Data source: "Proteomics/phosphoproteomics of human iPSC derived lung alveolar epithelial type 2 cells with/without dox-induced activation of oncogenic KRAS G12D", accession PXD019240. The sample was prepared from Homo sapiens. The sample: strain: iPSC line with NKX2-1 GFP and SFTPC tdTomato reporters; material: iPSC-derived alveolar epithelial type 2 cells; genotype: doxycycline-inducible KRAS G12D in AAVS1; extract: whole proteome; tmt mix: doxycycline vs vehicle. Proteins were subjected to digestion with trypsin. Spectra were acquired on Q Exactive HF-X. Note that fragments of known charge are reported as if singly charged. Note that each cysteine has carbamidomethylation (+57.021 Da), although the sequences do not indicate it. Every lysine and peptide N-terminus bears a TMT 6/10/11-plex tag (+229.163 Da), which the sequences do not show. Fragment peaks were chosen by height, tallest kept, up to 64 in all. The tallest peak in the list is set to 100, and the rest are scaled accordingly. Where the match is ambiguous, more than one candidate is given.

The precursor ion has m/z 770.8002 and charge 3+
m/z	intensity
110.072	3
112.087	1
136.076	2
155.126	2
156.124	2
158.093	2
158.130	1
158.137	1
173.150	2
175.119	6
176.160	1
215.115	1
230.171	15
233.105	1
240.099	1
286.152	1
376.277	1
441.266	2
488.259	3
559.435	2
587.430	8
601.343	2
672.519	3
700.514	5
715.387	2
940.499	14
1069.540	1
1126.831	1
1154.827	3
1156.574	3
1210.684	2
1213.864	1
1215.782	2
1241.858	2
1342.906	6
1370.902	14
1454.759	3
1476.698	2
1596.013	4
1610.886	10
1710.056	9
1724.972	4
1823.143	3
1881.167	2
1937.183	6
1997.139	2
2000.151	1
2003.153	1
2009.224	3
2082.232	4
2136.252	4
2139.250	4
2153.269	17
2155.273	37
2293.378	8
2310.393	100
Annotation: 175.119 is y1 | 488.259 is y6 | 601.343 is y7 | 715.387 is y8 | 940.499 is y10 | 1069.540 is y11 | 1156.574 is y12 | 1610.886 is y14 | 587.430 is b1 | 700.514 is b2 | 1154.827 is b4 | 1241.858 is b5 | 1370.902 is b6 | 1596.013 is b8 | 1710.056 is b9 | 1823.143 is b10 | 1937.183 is b12 | 158.093 is y1-NH3 | 215.115 is y2-NH3 | 286.152 is y3-NH3 | 559.435 is a1 | 672.519 is a2 | 1126.831 is a4 | 1213.864 is a5 | 1342.906 is a6 | 2310.393 is precursor | 112.087 is R-NH3 immonium | 230.171 is whole tag
Possible identities:
#1 KLPKSEPQNLGGAAGR, 0.99
PTMs: only the fixed ones
Molecular formula: C93[13C]12H179N26[15N]3O28
Monoisotopic mass: 2309.3788 Da
Mass error: -0.0 ppm
Protein: Ras-related protein Rab-5B (RAB5B, P61020)